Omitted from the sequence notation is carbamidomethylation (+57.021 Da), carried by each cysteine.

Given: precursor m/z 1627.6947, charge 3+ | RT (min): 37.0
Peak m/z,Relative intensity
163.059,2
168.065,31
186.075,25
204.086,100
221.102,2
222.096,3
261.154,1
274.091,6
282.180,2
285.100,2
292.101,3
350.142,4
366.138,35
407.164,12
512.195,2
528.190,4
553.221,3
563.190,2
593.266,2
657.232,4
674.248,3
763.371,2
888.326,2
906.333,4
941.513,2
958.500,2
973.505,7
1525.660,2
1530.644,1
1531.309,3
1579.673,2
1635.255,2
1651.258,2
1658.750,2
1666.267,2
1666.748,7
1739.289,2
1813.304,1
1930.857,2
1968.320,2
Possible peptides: unknown

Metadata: Enzyme used for proteolysis: trypsin. Precursors were fragmented using HCD.